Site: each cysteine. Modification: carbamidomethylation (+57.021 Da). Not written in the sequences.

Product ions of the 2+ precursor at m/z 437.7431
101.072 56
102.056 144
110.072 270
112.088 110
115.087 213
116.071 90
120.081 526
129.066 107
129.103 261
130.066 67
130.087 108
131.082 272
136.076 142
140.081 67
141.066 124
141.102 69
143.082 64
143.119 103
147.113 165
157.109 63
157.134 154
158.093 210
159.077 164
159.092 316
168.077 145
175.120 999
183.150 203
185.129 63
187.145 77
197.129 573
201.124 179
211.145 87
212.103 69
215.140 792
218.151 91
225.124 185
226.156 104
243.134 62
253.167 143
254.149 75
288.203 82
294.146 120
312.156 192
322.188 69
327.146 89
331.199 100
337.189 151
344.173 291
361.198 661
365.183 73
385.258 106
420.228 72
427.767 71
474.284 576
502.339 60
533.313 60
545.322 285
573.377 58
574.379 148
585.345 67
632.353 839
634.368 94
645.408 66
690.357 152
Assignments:
102.056 a1+
112.088 R-NH3 immonium
131.082 internal-SA-CO
141.066 internal-SA-H2O
157.109 y1-H2O+
157.134 internal-AI-CO
158.093 y1-NH3+
159.077 internal-SA
159.092 W immonium
175.120 y1+
185.129 internal-AI
201.124 internal-LS
215.140 a2+
225.124 b2-H2O+
243.134 b2+
312.156 b3-H2O+
344.173 y2-NH3+
361.198 y2+
474.284 y3+
545.322 y4+
632.353 y5+
Best hit: ELSAIWR (confident)
Modifications: none | Chemical formula: C40H63N11O11 | Error: +0.9 ppm | Explained intensity: 55% | Bond coverage: 5 of 6 | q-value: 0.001 | Neutral mass: 873.472 Da | Order not shown by the fragments: E1-L2

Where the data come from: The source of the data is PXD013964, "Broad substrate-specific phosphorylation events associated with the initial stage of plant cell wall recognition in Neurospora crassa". The sample material stems from Neurospora crassa. Sample details: strain: FGSC 2489; genotype: wild type; medium: Vogel's salts, pre-grown on 2% sucrose; treatment: D-xylose; dose: 2 mM; time: 2 minute. Peptides were produced with trypsin as the protease. Instrument | Q Exactive.